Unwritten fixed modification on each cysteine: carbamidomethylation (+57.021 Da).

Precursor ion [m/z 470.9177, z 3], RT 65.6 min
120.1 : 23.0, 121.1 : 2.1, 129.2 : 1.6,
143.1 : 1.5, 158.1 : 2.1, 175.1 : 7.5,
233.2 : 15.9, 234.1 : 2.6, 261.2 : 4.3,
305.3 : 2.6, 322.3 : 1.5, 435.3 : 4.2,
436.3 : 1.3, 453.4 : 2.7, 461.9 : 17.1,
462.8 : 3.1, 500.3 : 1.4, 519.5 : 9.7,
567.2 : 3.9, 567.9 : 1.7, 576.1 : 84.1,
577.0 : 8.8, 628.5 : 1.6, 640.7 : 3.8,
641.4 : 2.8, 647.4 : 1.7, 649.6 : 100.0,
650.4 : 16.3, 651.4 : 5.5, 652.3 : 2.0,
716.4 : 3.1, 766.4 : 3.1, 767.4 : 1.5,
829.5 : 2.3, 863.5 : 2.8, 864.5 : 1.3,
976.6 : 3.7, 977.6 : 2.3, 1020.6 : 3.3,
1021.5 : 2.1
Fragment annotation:
mz,ion
120.1,immonium F
158.1,y1-NH3
175.1,y1
233.2,a2
261.2,b2
305.3,y2-NH3
322.3,y2
435.3,y3
436.3,y3 iso1
461.9,y7^2
519.5,y8^2
576.1,y9^2
649.6,y10^2
766.4,y6
767.4,y6 iso1
829.5,b7-H2O
976.6,b8
977.6,b8 iso1
1020.6,y8-NH3
1021.5,y8-NH3 iso1
Leading candidate: IFLDRDSELFR (99%)
Elemental formula: C64H99N17O19
Calculated monoisotopic mass: 1409.7303 Da
Error: +0.7 ppm
Explained intensity: 81%
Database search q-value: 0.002
Taxon: Toxoplasma gondii
Observed mass: 1409.731 Da
Order not fixed by the main ion series: D6-E8

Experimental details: The sample was obtained from Toxoplasma gondii. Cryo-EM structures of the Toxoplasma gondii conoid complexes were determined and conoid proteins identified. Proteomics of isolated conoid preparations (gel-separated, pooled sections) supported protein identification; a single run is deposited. The digest was prepared with trypsin. Run on Orbitrap Eclipse. MS2 resolution: low (0.5 m/z tolerance).